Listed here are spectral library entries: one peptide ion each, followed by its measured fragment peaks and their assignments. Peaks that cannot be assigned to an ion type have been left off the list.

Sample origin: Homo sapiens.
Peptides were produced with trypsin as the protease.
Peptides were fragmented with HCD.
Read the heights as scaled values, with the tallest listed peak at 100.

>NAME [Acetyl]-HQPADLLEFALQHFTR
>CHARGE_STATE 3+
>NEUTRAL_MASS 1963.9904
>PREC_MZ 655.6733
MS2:
102.05 ; intensité 21.1 immonium E
110.07 ; intensité 16.9 immonium H
120.08 ; intensité 100.0 immonium F
152.08 ; intensité 64.8 a1
175.12 ; intensité 12.2 y1
280.14 ; intensité 15.6 a2
284.12 ; intensité 16.5 internal PAD
290.13 ; intensité 67.6 b2-H2O
308.14 ; intensité 78.1 b2
397.21 ; intensité 26.5 internal PADL
401.22 ; intensité 11.8 y6++
423.24 ; intensité 20.2 y3
560.29 ; intensité 52.7 y4
591.25 ; intensité 26.6 b5
631.34 ; intensité 10.6 y10++
688.35 ; intensité 63.7 y5
704.33 ; intensité 40.5 b6
801.44 ; intensité 69.0 y6
817.42 ; intensité 21.7 b7
829.44 ; intensité 65.9 y14++
872.47 ; intensité 44.3 y7
884.97 ; intensité 19.6 y15-NH3++
946.46 ; intensité 40.6 b8
1019.55 ; intensité 81.9 y8
1148.59 ; intensité 62.0 y9
1261.65 ; intensité 28.3 y10
$$$$
Match confidence: almost certain

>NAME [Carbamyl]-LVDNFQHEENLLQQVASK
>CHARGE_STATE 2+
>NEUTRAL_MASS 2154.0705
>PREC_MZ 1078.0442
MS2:
129.10 ; intensité 57.2 a1
130.09 ; intensité 11.8 y1-NH3
147.11 ; intensité 35.2 y1
157.10 ; intensité 46.9 b1
200.14 ; intensité 17.0 internal NL-CO
216.13 ; intensité 23.6 y2-H2O
228.13 ; intensité 13.9 internal NL
230.08 ; intensité 15.2 internal DN
234.14 ; intensité 82.9 y2
242.15 ; intensité 13.1 internal LQ
256.17 ; intensité 33.2 b2
257.12 ; intensité 31.1 internal QQ
305.18 ; intensité 100.0 y3
329.15 ; intensité 27.1 internal VDN
356.19 ; intensité 13.3 internal QQV
371.19 ; intensité 19.3 b3
404.25 ; intensité 60.7 y4
485.23 ; intensité 20.2 b4
514.30 ; intensité 15.6 y5-H2O
515.28 ; intensité 22.1 y5-NH3
532.31 ; intensité 37.1 y5
632.30 ; intensité 29.5 b5
635.28 ; intensité 14.4 b10++
643.34 ; intensité 22.9 y6-NH3
660.37 ; intensité 39.1 y6
691.82 ; intensité 19.3 b11++
773.45 ; intensité 27.4 y7
897.42 ; intensité 18.7 b7
1000.58 ; intensité 17.9 y9
1026.46 ; intensité 22.0 b8
1069.53 ; intensité 15.7 prec-NH3++
1129.62 ; intensité 23.5 y10
1155.51 ; intensité 17.3 b9
1252.52 ; intensité 17.7 b10-NH3
1258.67 ; intensité 26.2 y11
1269.55 ; intensité 48.1 b10
1365.61 ; intensité 24.3 b11-NH3
1382.63 ; intensité 49.6 b11
1395.72 ; intensité 47.3 y12
1478.69 ; intensité 22.6 b12-NH3
1495.72 ; intensité 36.8 b12
1506.76 ; intensité 18.1 y13-NH3
1623.77 ; intensité 21.7 b13
$$$$
Match confidence: almost certain